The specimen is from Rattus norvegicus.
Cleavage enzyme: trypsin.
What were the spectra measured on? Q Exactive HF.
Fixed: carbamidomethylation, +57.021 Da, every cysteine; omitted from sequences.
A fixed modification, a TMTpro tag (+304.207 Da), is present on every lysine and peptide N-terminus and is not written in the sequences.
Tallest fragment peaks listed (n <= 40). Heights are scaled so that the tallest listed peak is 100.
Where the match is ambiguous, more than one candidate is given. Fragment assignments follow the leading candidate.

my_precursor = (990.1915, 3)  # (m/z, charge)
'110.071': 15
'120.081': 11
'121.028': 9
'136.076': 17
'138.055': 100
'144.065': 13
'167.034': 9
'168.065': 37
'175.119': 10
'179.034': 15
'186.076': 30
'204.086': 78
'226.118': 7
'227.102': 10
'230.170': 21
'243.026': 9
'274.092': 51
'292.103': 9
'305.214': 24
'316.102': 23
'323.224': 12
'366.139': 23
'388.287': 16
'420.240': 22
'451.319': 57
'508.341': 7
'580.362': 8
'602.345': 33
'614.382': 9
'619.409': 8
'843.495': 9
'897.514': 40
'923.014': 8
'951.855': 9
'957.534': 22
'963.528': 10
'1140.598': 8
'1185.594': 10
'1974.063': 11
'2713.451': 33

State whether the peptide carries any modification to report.
Yes, this peptide carries phosphorylation on S3.

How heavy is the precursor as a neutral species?
2967.553 Da [(m/z − 1.00728) × 3].

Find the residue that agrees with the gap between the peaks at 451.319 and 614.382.
Spacing 163.063 -> tyrosine (Y), residue mass 163.063.

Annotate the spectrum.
[(451.32, "y1"), (614.38, "y2"), (897.51, "y4"), (1140.60, "y6"), (843.50, "y8^2"), (420.24, "b1"), (602.35, "b3-H3PO4"), (1185.59, "b8-H3PO4"), (923.01, "b11-H3PO4^2"), (1974.06, "b12-H3PO4"), (136.08, "Y immonium"), (305.21, "cleaved tag")]

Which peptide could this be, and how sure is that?
DIS[Phospho]PEEIDLKNEPWYK
How sure: 99%

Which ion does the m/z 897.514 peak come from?
m/z 897.514 represents y4, namely the last 4 residues (PWYK), charge 1+.

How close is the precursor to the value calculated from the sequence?
The computed m/z is 990.1890; the error is therefore +2.5 ppm.